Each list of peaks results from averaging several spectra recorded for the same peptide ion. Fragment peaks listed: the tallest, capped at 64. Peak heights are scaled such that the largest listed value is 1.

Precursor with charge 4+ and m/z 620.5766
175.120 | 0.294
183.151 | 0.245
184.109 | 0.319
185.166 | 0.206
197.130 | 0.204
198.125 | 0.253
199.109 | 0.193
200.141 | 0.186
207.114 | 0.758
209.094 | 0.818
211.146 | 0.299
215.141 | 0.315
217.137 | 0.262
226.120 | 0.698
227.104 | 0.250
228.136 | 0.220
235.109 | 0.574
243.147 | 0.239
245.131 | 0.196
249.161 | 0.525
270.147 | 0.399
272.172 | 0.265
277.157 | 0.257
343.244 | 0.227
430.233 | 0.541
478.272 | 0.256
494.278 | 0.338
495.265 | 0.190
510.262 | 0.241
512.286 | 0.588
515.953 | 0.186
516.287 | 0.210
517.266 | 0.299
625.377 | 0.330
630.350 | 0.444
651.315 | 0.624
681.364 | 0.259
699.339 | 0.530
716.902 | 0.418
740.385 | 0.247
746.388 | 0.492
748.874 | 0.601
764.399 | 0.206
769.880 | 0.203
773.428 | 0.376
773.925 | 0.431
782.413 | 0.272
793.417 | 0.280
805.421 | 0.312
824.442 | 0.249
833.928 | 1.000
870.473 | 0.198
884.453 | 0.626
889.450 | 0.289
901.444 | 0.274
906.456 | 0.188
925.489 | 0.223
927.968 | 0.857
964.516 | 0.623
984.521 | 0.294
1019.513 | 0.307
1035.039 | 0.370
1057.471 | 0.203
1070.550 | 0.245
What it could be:
* NKPATLSTGLVIQVPEYLSPGEK + a potassium ion in place of a proton (+37.956 Da) (site open) (prob. 0.99)
Protein's organism: Escherichia coli
Ions assigned: 197.130 int(VP), 200.141 int(QV-CO), 215.141 int(TL), 226.120 b2-NH3, 228.136 int(QV), 243.147 b2, 249.161 int(YL-CO), 270.147 int(PAT), 277.157 int(YL), 430.233 y4, 494.278 b5-H2O, 495.265 b5-NH3, 512.286 b5, 517.266 y5, 625.377 b6, 630.350 y6, 699.339 y12²⁺, 748.874 y13²⁺, 793.417 y7, 805.421 y14²⁺, 833.928 y15²⁺, 870.473 b9, 884.453 y16²⁺, 925.489 b17²⁺, 927.968 y17²⁺, 984.521 y18²⁺, 1035.039 y19²⁺, 1057.471 y9, 1070.550 y20²⁺

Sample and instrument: Biological source: Escherichia coli. These are HCD spectra.